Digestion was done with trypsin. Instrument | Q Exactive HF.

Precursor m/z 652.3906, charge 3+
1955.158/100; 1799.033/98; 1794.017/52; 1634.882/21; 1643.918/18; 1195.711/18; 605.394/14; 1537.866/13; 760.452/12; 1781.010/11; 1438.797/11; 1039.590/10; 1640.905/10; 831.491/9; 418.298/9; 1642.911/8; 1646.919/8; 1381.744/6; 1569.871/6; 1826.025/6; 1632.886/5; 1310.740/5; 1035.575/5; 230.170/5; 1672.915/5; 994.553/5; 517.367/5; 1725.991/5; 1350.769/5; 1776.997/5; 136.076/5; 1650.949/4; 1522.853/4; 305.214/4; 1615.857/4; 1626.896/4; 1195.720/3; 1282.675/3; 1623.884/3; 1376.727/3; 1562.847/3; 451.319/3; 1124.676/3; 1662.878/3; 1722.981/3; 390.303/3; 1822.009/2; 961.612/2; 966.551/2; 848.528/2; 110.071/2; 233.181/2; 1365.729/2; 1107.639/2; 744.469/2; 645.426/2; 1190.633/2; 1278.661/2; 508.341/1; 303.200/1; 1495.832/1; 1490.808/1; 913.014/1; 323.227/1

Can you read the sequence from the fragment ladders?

Precursor m/z 652.3906 at 3+ works out to 1954.150 Da neutral mass.

Beginning at water plus a proton (19.018), read the y ions from the C-terminus:
y1 451.319: +432.301 = K(+304.21)
y2 508.341: +57.022 = G
y3 605.394: +97.053 = P
y5 848.528: +243.134 = a gap (could be R + S, in either order)
y6 961.612: +113.084 = L/I
y7 1124.676: +163.064 = Y
y8 1195.711: +71.035 = A
y9 1310.740: +115.029 = D
y10 1438.797: +128.057 = Q
y11 1537.866: +99.069 = V
MH+ exceeds the last y ion by 417.29, corresponding to L/I with the terminal +304.21

b series, reading in from the N-terminus, initial value a proton (1.007):
b1 418.298: +417.291 = L/I with the terminal +304.21
b2 517.367: +99.069 = V
b3 645.426: +128.059 = Q
b4 760.452: +115.026 = D
b5 831.491: +71.039 = A
b6 994.553: +163.062 = Y
b7 1107.639: +113.086 = L/I
b9 1350.769: +243.130 = a gap (could be R + S, in either order)
Interval from the last b ion to the full peptide (MH+ less H2O): 586.38 = a stretch that the mass alone does not identify

Putting the steps together: (tmtpro)-LVQDAYL[243.130]PGK(tmtpro). This is not a full sequence. L is written for L/I.

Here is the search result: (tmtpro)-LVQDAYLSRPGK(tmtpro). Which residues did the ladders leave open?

243.130 = SR (calculated 243.133)
Peptide mass: 1954.150 Da (calculated).

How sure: 99%
Ions assigned: 136.076 imm. Y, 303.200 y3²⁺, 305.214 intact tag, 390.303 a1, 418.298 b1, 451.319 y1, 508.341 y2, 517.367 b2, 605.394 y3, 645.426 b3, 744.469 y4-NH3, 760.452 b4, 831.491 b5, 848.528 y5, 961.612 y6, 966.551 a6, 994.553 b6, 1107.639 b7, 1124.676 y7, 1195.711 y8, 1310.740 y9, 1350.769 b9, 1438.797 y10, 1537.866 y11, 1955.158 prec